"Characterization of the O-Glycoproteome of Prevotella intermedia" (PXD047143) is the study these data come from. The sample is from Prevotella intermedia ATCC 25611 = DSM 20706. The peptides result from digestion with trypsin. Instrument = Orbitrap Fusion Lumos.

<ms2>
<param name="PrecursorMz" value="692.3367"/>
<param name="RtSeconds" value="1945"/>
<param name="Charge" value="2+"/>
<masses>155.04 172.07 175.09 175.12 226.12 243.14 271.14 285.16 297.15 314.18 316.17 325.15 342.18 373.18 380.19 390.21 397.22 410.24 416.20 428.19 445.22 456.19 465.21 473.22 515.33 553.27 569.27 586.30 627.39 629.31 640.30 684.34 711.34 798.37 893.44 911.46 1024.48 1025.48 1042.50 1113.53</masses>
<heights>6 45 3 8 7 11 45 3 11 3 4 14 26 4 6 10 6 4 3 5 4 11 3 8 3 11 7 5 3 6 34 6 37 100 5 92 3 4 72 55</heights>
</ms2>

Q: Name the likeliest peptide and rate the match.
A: {"GNVAMLSASYSQR": "near certain"}

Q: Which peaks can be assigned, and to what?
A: 155.04 -> b2-NH3, 172.07 -> b2, 175.12 -> y1, 243.14 -> a3, 271.14 -> b3, 285.16 -> NVA internal, 314.18 -> a4, 316.17 -> AML internal, 325.15 -> b4-NH3, 342.18 -> b4, 373.18 -> y3-NH3, 390.21 -> y3, 416.20 -> NVAM internal, 445.22 -> a5, 456.19 -> b5-NH3, 473.22 -> b5, 553.27 -> y4, 569.27 -> b6-NH3, 586.30 -> b6, 640.30 -> y5, 711.34 -> y6, 798.37 -> y7, 893.44 -> y8-H2O, 911.46 -> y8, 1024.48 -> y9-H2O, 1025.48 -> y9-NH3, 1042.50 -> y9, 1113.53 -> y10